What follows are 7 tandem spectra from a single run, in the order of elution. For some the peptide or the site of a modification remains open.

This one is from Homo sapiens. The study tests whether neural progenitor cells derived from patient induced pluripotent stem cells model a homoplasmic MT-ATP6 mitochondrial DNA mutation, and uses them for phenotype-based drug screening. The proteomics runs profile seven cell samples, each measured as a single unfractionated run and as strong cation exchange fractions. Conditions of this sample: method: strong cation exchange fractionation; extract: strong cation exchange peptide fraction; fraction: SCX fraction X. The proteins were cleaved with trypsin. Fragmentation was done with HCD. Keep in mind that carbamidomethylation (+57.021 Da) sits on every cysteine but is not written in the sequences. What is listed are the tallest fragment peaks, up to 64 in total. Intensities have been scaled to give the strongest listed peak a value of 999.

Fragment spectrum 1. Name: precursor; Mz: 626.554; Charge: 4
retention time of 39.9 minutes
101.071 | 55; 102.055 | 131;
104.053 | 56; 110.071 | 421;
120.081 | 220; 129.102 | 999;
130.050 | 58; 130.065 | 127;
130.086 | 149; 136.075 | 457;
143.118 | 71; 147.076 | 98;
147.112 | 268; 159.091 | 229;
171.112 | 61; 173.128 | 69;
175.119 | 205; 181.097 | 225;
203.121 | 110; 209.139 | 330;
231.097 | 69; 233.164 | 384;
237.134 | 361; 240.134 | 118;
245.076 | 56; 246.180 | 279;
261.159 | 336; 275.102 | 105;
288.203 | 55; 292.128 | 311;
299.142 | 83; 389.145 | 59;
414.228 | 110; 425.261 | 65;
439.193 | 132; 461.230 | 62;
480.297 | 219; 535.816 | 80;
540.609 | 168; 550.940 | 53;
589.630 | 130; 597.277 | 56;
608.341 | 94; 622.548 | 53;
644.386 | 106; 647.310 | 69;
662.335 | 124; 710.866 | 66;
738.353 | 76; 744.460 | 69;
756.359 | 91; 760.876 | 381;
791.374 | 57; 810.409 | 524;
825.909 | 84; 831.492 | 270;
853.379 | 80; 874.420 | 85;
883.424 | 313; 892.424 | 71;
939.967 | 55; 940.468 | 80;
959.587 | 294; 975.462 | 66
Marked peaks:
147.112: y_1 +K
246.180: y_2 +V
662.335: y_6
791.374: y_7 +E
892.424: y_8 +T
710.866: y_13++
825.909: y_15++ +ET
550.940: y_15+++
883.424: y_16++ +D
939.967: y_17++ +L
756.359: y_20+++ +SDW
237.134: b_2 +HV
439.193: b_4 +SD
738.353: b_6 +WL
853.379: b_7 +D
129.102: y_1-H2O
130.086: y_1-NH3
874.420: y_8-H2O
209.139: a_2
389.145: internal-SDW
102.055: E immonium
110.071: H immonium
159.091: W immonium
940.468: y_17++ M+1
Peptide call: HVSDWLDETNKGTKTEGETEVK
Confidence: 0.99
Calculated mass: 2502.1874 Da
Backbone bonds with an ion: 11 of 21
Observed mass: 2502.187 Da
Order taken from the database: H1-V2, S3-D4, E8-T9, N10-K14, G17-E20

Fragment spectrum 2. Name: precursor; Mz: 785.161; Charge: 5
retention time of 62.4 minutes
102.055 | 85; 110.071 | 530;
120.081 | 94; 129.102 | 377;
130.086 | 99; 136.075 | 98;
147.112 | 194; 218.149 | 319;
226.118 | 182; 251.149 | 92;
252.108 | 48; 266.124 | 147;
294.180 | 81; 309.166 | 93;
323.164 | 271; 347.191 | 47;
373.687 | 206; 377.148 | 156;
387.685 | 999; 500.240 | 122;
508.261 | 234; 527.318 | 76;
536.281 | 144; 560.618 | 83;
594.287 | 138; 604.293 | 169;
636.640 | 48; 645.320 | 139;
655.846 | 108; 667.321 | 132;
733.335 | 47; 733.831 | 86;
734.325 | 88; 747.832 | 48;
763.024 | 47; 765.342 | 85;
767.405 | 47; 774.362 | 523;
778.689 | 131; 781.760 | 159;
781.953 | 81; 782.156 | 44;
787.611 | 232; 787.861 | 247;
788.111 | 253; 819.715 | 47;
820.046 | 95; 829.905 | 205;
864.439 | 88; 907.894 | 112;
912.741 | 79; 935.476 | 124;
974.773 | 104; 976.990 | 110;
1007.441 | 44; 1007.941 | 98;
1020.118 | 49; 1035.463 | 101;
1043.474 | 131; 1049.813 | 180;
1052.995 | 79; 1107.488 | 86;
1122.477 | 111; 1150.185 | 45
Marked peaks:
147.112: y_1 +K
218.149: y_2 +A
347.191: y_3 +E
604.293: y_6 +GAE
864.439: y_8 +FL
935.476: y_9 +A
594.287: y_11++ +HD
733.335: y_13++ +YD
907.894: y_16++ +SFD
1007.441: y_18++ +AQ
1122.477: y_20++ +N[Deamidated]D
508.261: b_4
645.320: b_5 +H
323.164: b_5++
774.362: b_6 +E
387.685: b_6++
500.240: b_8++ +PQ
819.715: b_21+++
1020.118: b_26+++
129.102: y_1-H2O
130.086: y_1-NH3
226.118: internal-PQ
102.055: E immonium
110.071: H immonium
120.081: F immonium
136.075: Y immonium
820.046: b_21+++ M+1
1007.941: y_18++ M+1
Peptide call: DRVHHEPQLSDKVHN[Deamidated]DAQSFDYDHDAFLGAEEAK
Confidence: 0.40
Competing matches: DRVHHEPQLSDKVHNDAQSFDYDHDAFLGAEEAK isolated at M+1 [0.35]; DRVHHEPQLSDKVHNDAQ[Deamidated]SFDYDHDAFLGAEEAK [0.10]
Observed mass: 3920.769 Da

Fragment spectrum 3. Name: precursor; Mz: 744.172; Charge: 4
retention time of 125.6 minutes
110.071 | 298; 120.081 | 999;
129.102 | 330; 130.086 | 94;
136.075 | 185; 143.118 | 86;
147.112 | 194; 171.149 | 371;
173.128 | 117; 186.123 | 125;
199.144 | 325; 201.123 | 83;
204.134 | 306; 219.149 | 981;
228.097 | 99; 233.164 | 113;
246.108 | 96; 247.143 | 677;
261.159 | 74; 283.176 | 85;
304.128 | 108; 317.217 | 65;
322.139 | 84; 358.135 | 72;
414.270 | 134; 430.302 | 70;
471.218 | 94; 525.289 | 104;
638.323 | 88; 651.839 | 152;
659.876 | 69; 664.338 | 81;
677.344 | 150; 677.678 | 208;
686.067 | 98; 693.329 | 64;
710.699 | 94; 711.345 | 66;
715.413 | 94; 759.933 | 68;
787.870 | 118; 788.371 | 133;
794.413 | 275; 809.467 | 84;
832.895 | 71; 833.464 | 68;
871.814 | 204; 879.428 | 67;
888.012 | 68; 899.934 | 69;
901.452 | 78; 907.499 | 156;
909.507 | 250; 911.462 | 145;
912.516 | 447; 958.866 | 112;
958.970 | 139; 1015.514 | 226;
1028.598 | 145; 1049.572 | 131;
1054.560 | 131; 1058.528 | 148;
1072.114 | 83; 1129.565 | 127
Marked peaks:
147.112: y_1 +K
204.134: y_2 +G
317.217: y_3 +L
414.270: y_4 +P
912.516: y_9
1049.572: y_10 +H
525.289: y_10++
659.876: y_13++ +VAV
759.933: y_15++ +SL
809.467: y_16++ +V
1028.598: y_21++
686.067: y_21+++
1072.114: y_22++ +S
871.814: y_26+++
909.507: y_27+++ +I
247.143: b_2 +VF
129.102: y_1-H2O
130.086: y_1-NH3
186.123: y_2-H2O
219.149: a_2
171.149: internal-VV-CO
173.128: internal-LS-CO
199.144: internal-VV
201.123: internal-LS
233.164: internal-FI-CO
261.159: internal-FI
283.176: internal-PGK
358.135: internal-DQN
471.218: internal-IDQN
110.071: H immonium
120.081: F immonium
Peptide call: VFIDQNLSPGKGVVSLVAVHPSTVNPLGK isolated at M+1
Confidence: 0.90
Calculated mass: 2971.6495 Da
Backbone bonds with an ion: 13 of 28
Observed mass: 2972.659 Da (M+1 peak)
Order taken from the database: V1-F2, D4-L7, P9-V13, S15-L16, V17-V19, P21-N25

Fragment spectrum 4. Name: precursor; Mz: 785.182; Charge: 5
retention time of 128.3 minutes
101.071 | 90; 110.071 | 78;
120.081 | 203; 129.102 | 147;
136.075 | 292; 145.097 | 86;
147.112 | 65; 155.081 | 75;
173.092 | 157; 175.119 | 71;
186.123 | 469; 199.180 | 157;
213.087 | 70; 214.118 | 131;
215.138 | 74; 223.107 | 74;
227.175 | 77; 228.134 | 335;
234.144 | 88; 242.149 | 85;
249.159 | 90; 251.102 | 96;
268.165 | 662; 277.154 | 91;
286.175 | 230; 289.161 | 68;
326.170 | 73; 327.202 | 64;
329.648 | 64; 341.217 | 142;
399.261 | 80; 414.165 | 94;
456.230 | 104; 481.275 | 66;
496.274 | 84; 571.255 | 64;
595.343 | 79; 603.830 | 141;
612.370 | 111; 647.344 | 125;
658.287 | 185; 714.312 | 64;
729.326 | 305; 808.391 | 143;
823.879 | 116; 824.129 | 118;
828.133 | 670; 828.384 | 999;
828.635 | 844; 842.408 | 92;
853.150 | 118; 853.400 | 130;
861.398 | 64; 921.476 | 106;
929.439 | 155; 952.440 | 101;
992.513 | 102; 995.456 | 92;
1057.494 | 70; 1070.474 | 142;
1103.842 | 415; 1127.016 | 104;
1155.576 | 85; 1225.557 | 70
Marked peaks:
175.119: y_1 +R
456.230: y_4 +HSG
571.255: y_5 +D
658.287: y_6 +S
329.648: y_6++
729.326: y_7 +A
842.408: y_8 +L
929.439: y_9 +S
1057.494: y_10 +Q
861.398: y_24+++
995.456: y_28+++
1103.842: y_31+++ +PDL
173.092: b_2 +AT
286.175: b_3 +L
399.261: b_4 +L
612.370: b_6 +NV
155.081: b_2-H2O
268.165: b_3-H2O
496.274: b_5-NH3
595.343: b_6-NH3
145.097: a_2
326.170: internal-PDL
327.202: internal-LNV
341.217: internal-LLN
101.071: Q immonium
110.071: H immonium
Peptide call: ATLLNVPDLSDSIHSANASERDDISEIQSLASDHSGR isolated at M+1
Confidence: 0.85
Calculated mass: 3919.8784 Da
Backbone bonds with an ion: 14 of 36
Observed mass: 3920.874 Da (M+1 peak)
Order taken from the database: A1-T2, N5-V6, P7-L9, S10-I13, H14-I27, H34-G36

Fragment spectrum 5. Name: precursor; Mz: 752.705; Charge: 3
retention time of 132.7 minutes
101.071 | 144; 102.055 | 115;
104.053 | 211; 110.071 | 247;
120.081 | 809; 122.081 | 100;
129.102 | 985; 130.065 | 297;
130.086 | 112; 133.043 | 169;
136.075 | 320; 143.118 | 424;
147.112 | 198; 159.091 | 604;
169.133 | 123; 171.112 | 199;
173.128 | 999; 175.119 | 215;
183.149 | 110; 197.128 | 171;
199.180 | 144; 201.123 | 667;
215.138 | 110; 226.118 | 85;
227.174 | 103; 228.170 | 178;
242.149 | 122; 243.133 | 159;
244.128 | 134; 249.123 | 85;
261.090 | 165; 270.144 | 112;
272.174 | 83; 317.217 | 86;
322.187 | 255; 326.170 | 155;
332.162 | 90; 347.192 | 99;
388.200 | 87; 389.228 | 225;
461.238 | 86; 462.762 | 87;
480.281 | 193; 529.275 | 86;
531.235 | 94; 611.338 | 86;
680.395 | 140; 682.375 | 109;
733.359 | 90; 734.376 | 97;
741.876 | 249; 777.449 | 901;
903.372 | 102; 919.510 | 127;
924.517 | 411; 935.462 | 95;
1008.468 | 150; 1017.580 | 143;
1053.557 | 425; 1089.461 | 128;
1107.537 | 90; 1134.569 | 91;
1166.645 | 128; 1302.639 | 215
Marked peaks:
147.112: y_1 +K
317.217: y_3 +GL
480.281: y_4 +Y
680.395: y_6 +SI
777.449: y_7 +P
389.228: y_7++
924.517: y_8 +F
462.762: y_8++
1053.557: y_9 +E
1166.645: y_10 +L
228.170: b_2 +VK
388.200: b_3 +C
243.133: b_4++ +P
903.372: b_8
1089.461: b_9 +W
129.102: y_1-H2O
130.086: y_1-NH3
332.162: internal-FPS
461.238: internal-PSIY
102.055: E immonium
120.081: F immonium
133.043: C(cam) immonium
136.075: Y immonium
159.091: W immonium
Peptide call: VKCPNSGCWLEFPSIYGLK isolated at M+1
Confidence: 0.90
Calculated mass: 2254.0915 Da
Backbone bonds with an ion: 12 of 18
Observed mass: 2255.093 Da (M+1 peak)
Order taken from the database: V1-K2, N5-C8, S14-I15, G17-L18

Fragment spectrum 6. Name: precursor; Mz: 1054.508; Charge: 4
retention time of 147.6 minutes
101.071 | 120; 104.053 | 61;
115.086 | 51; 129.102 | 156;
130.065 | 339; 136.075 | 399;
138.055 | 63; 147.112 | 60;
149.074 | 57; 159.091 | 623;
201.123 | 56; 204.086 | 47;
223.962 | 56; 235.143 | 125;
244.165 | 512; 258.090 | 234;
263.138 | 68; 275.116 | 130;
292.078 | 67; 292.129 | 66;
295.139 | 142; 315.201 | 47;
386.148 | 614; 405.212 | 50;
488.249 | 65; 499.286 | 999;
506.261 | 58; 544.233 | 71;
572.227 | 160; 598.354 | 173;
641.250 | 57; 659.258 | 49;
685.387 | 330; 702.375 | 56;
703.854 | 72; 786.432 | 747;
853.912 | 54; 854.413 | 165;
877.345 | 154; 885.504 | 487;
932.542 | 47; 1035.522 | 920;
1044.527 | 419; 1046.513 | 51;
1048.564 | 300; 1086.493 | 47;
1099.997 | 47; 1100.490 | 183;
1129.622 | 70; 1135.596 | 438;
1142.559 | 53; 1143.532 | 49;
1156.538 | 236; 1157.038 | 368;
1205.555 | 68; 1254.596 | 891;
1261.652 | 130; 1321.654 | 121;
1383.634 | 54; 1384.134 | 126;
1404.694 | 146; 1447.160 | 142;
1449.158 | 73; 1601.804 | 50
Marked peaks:
147.112: y_1 +K
244.165: y_2 +P
315.201: y_3 +A
499.286: y_5 +PS
598.354: y_6 +V
685.387: y_7 +S
786.432: y_8 +T
885.504: y_9 +V
1048.564: y_10 +Y
1135.596: y_11 +S
853.912: y_15++
292.078: b_2 +MC
877.345: b_6
1099.997: b_17++
1156.538: b_18++ +L
1254.596: b_20++ +PV
1447.160: b_23++ +PCQ
1143.532: b_27+++
129.102: y_1-H2O
201.123: internal-VT
235.143: internal-YV-CO
258.090: internal-PC
263.138: internal-YV
386.148: internal-PCQ
572.227: internal-PCQW
659.258: internal-PCQWS
101.071: Q immonium
104.053: M immonium
136.075: Y immonium
159.091: W immonium
854.413: y_15++ M+1
1100.490: b_17++ M+1
1157.038: b_18++ M+1
Peptide call: MCWYVHPQVLQSFQQEHLPVPCQWSYVTSVPSAPK isolated at M+1
Confidence: 0.90
Calculated mass: 4213.0012 Da
Backbone bonds with an ion: 16 of 34
Observed mass: 4214.003 Da (M+1 peak)
Order taken from the database: M1-C2, W3-H6, P7-H17, P19-V20, P21-Q23, P31-S32

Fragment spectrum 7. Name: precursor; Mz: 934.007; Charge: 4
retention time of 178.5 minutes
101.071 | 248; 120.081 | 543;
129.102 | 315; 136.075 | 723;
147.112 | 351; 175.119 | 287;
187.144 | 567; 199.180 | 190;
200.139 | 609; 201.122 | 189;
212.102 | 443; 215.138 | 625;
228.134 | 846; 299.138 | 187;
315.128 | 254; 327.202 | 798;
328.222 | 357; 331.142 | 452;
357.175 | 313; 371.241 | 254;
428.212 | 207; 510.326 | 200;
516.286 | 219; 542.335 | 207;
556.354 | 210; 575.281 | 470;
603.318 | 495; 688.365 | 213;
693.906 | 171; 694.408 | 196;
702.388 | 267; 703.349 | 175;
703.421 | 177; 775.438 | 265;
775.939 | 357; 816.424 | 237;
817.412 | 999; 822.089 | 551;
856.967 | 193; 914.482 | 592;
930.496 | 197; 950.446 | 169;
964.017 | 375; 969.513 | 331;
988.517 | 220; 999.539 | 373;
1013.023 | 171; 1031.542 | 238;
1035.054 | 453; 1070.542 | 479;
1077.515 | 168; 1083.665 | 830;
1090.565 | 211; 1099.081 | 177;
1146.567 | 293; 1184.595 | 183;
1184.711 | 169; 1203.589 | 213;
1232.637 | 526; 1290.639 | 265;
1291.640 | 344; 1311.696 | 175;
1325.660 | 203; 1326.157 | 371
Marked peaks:
147.112: y_1 +K
688.365: y_12++
969.513: y_17++
1013.023: y_18++ +S
1070.542: y_19++ +D
1232.637: y_22++ +PNI
822.089: y_22+++
1325.660: y_24++ +GE
988.517: y_27+++ +SLL
215.138: b_2 +TI
328.222: b_3 +L
129.102: y_1-H2O
510.326: b_5-H2O
187.144: a_2
101.071: Q immonium
120.081: F immonium
1326.157: y_24++ M+1
Peptide call: TILLSIQSLLGEPNIDSPLNTHAAELWKNPTAFK isolated at M+1
Confidence: 0.90
Calculated mass: 3730.9934 Da
Backbone bonds with an ion: 10 of 33
Observed mass: 3731.999 Da (M+1 peak)
Order taken from the database: T1-I2, L4-Q7, S8-L10, G11-E12, P13-I15, P18-H22, A23-F33